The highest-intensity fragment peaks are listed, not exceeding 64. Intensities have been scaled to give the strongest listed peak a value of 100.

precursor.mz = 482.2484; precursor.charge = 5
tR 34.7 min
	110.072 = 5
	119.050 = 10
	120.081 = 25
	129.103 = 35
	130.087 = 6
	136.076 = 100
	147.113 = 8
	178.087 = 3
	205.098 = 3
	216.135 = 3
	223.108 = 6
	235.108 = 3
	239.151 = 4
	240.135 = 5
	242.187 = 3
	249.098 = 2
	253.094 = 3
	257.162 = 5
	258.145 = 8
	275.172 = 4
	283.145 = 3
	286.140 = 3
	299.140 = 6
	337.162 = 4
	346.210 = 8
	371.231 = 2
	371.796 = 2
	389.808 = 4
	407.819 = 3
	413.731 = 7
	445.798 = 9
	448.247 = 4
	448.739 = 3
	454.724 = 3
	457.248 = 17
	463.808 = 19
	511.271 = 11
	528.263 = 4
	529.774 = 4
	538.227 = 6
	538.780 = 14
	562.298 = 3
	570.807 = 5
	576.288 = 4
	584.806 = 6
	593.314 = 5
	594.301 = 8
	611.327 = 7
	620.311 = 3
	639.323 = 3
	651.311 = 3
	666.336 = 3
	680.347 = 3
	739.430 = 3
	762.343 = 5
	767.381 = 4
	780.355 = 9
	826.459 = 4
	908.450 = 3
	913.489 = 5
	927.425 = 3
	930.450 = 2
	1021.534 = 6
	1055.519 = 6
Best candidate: IKEIHDGLDFYYSSKQHAQK
Confidence: very high, 98%
Could also be: none close
Modified residues: none | Precursor mass error: +3.7 ppm | Bond coverage: 12 of 19 | From protein: 60S ribosomal export protein NMD3 (NMD3, Q96D46) | Residues: 188-207 | Species: Homo sapiens | Residues the ladder does not order: I1-K2, I4-D9, Q16-H17
Marked peaks: 110.072 -> imm. H | 120.081 -> imm. F | 129.103 -> y1-H2O | 130.087 -> y1-NH3 | 136.076 -> imm. Y | 147.113 -> y1 | 216.135 -> int SK | 242.187 -> b2 | 253.094 -> int HD | 257.162 -> y2-H2O | 258.145 -> y2-NH3 | 275.172 -> y2 | 286.140 -> int DGL | 337.162 -> int QHA | 346.210 -> y3 | 371.231 -> b3 | 413.731 -> y7++ | 448.247 -> y8-H2O++ | 448.739 -> y8-NH3++ | 457.248 -> y8++ | 511.271 -> b9++ | 529.774 -> y9-H2O++ | 538.780 -> y9++ | 576.288 -> b10-NH3++ | 584.806 -> b10++ | 594.301 -> y5-NH3 | 611.327 -> y5 | 620.311 -> y10++ | 666.336 -> b11++ | 739.430 -> y6 | 826.459 -> y7 | 913.489 -> y8 | 1021.534 -> b9

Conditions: Species of origin: Homo sapiens. The digest was prepared with trypsin. The experiment used HCD for fragmentation.